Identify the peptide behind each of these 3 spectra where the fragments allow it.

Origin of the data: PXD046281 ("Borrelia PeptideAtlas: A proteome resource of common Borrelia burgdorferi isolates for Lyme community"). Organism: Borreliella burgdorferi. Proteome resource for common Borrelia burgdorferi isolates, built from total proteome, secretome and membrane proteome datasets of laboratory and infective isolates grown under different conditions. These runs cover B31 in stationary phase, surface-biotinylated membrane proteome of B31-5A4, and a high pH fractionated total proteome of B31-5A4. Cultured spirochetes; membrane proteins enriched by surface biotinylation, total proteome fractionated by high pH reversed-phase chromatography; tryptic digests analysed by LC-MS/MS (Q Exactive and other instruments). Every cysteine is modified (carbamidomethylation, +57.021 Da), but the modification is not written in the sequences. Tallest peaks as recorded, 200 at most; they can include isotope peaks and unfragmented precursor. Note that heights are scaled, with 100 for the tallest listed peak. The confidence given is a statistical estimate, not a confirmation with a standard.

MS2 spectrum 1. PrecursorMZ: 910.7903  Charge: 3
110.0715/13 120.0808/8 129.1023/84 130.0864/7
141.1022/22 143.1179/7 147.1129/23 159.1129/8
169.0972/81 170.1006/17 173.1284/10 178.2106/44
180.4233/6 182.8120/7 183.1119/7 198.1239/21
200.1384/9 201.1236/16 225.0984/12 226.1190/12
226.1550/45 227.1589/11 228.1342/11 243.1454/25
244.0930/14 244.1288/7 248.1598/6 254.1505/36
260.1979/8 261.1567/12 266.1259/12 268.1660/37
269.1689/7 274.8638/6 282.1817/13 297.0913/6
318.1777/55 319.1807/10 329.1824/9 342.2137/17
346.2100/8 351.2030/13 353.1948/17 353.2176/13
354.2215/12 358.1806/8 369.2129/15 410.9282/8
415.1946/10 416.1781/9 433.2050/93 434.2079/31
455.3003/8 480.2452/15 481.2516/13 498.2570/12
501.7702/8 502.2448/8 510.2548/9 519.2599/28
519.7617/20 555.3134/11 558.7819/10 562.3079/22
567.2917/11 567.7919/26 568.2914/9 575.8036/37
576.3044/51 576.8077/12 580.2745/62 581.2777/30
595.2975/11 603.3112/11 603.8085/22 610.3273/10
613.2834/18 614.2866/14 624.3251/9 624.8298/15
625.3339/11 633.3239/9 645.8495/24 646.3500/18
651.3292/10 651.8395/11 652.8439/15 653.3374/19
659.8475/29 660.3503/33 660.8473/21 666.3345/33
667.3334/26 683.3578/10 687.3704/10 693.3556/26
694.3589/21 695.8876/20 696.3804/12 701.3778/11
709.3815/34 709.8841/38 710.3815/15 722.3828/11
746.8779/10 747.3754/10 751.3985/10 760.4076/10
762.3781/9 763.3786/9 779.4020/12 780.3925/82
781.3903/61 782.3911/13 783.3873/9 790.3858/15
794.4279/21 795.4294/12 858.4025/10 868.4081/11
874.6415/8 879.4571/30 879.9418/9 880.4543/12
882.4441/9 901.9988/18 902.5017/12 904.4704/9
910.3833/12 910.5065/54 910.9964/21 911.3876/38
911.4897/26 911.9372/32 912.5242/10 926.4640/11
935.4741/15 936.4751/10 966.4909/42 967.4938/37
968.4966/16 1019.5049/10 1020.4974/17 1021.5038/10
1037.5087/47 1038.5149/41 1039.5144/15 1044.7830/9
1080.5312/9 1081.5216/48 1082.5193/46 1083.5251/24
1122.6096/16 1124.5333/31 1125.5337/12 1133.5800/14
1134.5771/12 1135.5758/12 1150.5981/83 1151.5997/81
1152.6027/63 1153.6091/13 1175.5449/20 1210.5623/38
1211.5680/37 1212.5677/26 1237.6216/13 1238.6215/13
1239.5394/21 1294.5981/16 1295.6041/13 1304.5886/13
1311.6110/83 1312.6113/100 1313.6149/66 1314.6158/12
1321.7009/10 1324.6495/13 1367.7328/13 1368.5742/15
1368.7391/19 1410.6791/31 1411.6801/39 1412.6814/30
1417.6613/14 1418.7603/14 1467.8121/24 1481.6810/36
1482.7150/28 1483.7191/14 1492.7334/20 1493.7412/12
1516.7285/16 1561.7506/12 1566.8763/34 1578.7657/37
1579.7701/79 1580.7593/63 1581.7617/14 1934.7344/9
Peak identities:
147.1129: y1
261.1567: y2
318.1777: y3
433.2050: y4
580.2745: y5
693.3556: y6
780.3925: y7
879.4571: y8
966.4909: y9
1081.5216: y10
1210.5623: y11
1311.6110: y12
1410.6791: y13
1578.7657: y15
353.1948: b3
595.2975: b5
666.3345: b6
794.4279: b7
1037.5087: b9
519.2599: b9++
1150.5981: b10
575.8036: b10++
624.3251: b11++
659.8475: b12++
709.3815: b13++
129.1023: y1-H2O
130.0864: y1-NH3
243.1454: y2-H2O
244.1288: y2-NH3
415.1946: y4-H2O
416.1781: y4-NH3
762.3781: y7-H2O
1561.7506: y15-NH3
198.1239: b2-H2O
1019.5049: b9-H2O
1020.4974: b9-NH3
510.2548: b9-H2O++
1133.5800: b10-NH3
567.2917: b10-NH3++
651.3292: b12-NH3++
751.3985: b14-NH3++
1122.6096: a10
141.1022: int PA-CO
169.0972: int PA
173.1284: int VT-CO
183.1119: int VT-H2O
200.1384: int AK
201.1236: int VT
225.0984: int SH
244.0930: int QD
266.1259: int HQ
268.1660: int PAV
282.1817: int LPA
369.2129: int PAVT
498.2570: int PAVTE
613.2834: int PAVTED
110.0715: imm. H
120.0808: imm. F
170.1006: int PA isotope
269.1689: int PAV isotope
319.1807: y3 isotope
434.2079: y4 isotope
519.7617: b9++ isotope
567.7919: b10-NH3++ isotope
568.2914: b10-NH3++ 2nd isotope
576.3044: b10++ isotope
576.8077: b10++ 2nd isotope
581.2777: y5 isotope
614.2866: int PAVTED isotope
624.8298: b11++ isotope
625.3339: b11++ 2nd isotope
651.8395: b12-NH3++ isotope
660.3503: b12++ isotope
660.8473: b12++ 2nd isotope
667.3334: b6 isotope
694.3589: y6 isotope
709.8841: b13++ isotope
710.3815: b13++ 2nd isotope
763.3786: y7-H2O isotope
781.3903: y7 isotope
782.3911: y7 2nd isotope
783.3873: y7 3rd isotope
795.4294: b7 isotope
880.4543: y8 isotope
967.4938: y9 isotope
968.4966: y9 2nd isotope
1021.5038: b9-NH3 isotope
1038.5149: b9 isotope
1039.5144: b9 2nd isotope
1082.5193: y10 isotope
1083.5251: y10 2nd isotope
1134.5771: b10-NH3 isotope
1135.5758: b10-NH3 2nd isotope
1151.5997: b10 isotope
1152.6027: b10 2nd isotope
1153.6091: b10 3rd isotope
1211.5680: y11 isotope
1212.5677: y11 2nd isotope
1312.6113: y12 isotope
1313.6149: y12 2nd isotope
1314.6158: y12 3rd isotope
1411.6801: y13 isotope
1412.6814: y13 2nd isotope
1579.7701: y15 isotope
1580.7593: y15 2nd isotope
1581.7617: y15 3rd isotope
Proposed peptides:
1. KSHQNAKQDLPAVTEDSVSLFN[Deamidated]GNK selected as M+2, confident
Order not shown by the fragments: K1-H3, Q4-N5, Q8-D9

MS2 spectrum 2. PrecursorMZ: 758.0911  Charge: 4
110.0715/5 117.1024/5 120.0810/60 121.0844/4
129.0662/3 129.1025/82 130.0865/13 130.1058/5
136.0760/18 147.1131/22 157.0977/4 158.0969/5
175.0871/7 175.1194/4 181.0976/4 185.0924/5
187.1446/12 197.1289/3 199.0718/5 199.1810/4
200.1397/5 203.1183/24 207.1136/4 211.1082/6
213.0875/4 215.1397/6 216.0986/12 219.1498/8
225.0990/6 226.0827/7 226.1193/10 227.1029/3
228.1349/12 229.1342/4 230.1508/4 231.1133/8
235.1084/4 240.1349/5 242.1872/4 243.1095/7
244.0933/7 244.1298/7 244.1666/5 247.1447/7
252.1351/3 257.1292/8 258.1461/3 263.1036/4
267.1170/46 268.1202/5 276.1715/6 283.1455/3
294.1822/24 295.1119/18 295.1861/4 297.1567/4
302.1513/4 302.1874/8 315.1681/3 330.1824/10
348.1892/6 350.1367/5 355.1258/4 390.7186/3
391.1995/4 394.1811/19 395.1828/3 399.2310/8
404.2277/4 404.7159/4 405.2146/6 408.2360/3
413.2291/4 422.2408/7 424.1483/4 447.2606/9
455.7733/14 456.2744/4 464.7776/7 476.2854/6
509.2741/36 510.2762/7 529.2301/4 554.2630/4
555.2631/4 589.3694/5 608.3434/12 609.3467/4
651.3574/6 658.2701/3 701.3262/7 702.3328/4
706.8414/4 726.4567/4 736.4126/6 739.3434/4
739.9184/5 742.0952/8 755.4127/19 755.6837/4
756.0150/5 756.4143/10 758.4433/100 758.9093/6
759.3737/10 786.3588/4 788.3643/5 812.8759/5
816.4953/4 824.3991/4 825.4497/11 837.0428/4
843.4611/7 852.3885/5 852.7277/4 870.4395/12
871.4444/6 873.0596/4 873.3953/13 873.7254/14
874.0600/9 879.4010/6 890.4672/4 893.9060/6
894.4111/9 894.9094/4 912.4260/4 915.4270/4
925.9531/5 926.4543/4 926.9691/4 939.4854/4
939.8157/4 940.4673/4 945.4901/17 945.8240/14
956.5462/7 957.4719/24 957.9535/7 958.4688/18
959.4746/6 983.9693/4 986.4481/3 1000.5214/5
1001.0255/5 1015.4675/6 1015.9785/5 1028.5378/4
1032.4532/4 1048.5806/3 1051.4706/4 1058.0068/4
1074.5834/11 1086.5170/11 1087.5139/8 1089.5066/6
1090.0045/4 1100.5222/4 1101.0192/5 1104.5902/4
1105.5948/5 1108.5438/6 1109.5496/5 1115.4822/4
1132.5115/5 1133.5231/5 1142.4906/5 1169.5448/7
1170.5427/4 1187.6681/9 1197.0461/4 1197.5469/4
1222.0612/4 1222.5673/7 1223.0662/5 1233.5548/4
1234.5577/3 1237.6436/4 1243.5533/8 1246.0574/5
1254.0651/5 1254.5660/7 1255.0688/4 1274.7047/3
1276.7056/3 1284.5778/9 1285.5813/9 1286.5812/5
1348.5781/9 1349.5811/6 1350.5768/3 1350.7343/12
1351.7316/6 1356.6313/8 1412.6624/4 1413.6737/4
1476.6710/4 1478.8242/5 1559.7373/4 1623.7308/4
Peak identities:
147.1131: y1
294.1822: y2
422.2408: y3
509.2741: y4
608.3434: y5
755.4127: y6
870.4395: y7
957.4719: y8
1086.5170: y9
1233.5548: y10
1348.5781: y11
1476.6710: y12
1623.7308: y13
893.9060: y14++
957.9535: y15++
1015.4675: y16++
1132.5115: y18++
1197.0461: y19++
1254.0651: y20++
295.1119: b2
394.1811: b3
129.1025: y1-H2O
130.0865: y1-NH3
276.1715: y2-H2O
404.2277: y3-H2O
405.2146: y3-NH3
1169.5448: y10-CH4SO
1284.5778: y11-CH4SO
1412.6624: y12-CH4SO
1559.7373: y13-CH4SO
925.9531: y15-CH4SO++
1100.5222: y18-CH4SO++
1222.0612: y20-CH4SO++
231.1133: b2-CH4SO
330.1824: b3-CH4SO
701.3262: b6-CH4SO
788.3643: b7-CH4SO
267.1170: a2
200.1397: int VQ-CO
207.1136: int SF-CO
216.0986: int SQ
219.1498: int FV-CO
226.0827: int NE-H2O
228.1349: int VQ
235.1084: int SF
243.1095: int QN
244.0933: int NE
244.1298: int DK
247.1447: int FV
263.1036: int FD
297.1567: int VSQ-H2O
315.1681: int VSQ
350.1367: int SFD
391.1995: int FDK
554.2630: int FDKY
120.0810: imm. F
136.0760: imm. Y
121.0844: imm. F isotope
130.1058: y1-H2O isotope
229.1342: int VQ isotope
268.1202: a2 isotope
295.1861: y2 isotope
395.1828: b3 isotope
510.2762: y4 isotope
555.2631: int FDKY isotope
609.3467: y5 isotope
702.3328: b6-CH4SO isotope
756.4143: y6 isotope
871.4444: y7 isotope
894.4111: y14++ isotope
894.9094: y14++ 2nd isotope
926.4543: y15-CH4SO++ isotope
926.9691: y15-CH4SO++ 2nd isotope
958.4688: y15++ isotope
1015.9785: y16++ isotope
1087.5139: y9 isotope
1101.0192: y18-CH4SO++ isotope
1170.5427: y10-CH4SO isotope
1197.5469: y19++ isotope
1222.5673: y20-CH4SO++ isotope
1223.0662: y20-CH4SO++ 2nd isotope
1234.5577: y10 isotope
1254.5660: y20++ isotope
1255.0688: y20++ 2nd isotope
1285.5813: y11-CH4SO isotope
1286.5812: y11-CH4SO 2nd isotope
1349.5811: y11 isotope
1350.5768: y11 2nd isotope
1413.6737: y12-CH4SO isotope
Proposed peptides:
1. M[Oxidation]FVQNESFDKYFKDM[Oxidation]ESDFVSQFK selected as M+1, fairly confident
Order not shown by the fragments: M1-F2, S7-F8

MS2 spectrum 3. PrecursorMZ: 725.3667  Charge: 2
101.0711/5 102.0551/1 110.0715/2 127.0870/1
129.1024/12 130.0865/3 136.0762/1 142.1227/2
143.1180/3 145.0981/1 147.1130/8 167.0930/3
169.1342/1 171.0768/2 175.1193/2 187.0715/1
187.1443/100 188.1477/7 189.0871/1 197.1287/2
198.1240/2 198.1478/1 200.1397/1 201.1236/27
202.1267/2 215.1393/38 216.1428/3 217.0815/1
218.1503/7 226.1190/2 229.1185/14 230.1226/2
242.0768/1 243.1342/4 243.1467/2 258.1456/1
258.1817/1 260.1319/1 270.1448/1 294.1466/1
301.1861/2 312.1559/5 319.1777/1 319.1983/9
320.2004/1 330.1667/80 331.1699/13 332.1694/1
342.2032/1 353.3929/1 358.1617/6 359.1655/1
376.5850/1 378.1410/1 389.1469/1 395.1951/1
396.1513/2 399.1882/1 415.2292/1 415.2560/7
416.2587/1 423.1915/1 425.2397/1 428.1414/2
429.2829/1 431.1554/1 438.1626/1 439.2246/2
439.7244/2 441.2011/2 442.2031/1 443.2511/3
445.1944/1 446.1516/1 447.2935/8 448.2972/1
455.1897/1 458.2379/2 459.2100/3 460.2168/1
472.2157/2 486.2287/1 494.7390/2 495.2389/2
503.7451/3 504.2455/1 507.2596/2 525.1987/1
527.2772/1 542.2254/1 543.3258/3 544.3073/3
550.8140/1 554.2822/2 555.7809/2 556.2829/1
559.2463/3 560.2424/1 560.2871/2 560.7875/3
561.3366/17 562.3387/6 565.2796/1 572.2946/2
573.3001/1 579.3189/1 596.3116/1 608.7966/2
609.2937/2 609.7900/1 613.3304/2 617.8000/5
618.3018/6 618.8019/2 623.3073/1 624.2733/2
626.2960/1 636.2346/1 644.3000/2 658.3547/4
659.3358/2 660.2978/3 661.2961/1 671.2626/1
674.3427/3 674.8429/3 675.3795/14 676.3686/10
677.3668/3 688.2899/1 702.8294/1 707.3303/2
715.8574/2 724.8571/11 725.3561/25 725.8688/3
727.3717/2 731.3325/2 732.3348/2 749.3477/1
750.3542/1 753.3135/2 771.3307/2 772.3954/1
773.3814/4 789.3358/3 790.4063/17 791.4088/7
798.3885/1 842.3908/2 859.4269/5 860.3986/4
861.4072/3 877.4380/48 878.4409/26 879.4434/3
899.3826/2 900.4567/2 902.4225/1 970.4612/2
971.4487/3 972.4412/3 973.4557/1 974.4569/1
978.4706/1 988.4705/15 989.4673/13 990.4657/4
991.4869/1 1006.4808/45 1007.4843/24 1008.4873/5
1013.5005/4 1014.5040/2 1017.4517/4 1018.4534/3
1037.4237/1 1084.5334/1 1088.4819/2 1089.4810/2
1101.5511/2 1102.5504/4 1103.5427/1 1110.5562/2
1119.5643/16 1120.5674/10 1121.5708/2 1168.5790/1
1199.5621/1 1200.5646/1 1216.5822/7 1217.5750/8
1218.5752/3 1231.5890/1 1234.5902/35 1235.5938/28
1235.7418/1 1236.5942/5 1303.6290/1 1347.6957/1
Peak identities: -
Proposed peptides: no confident match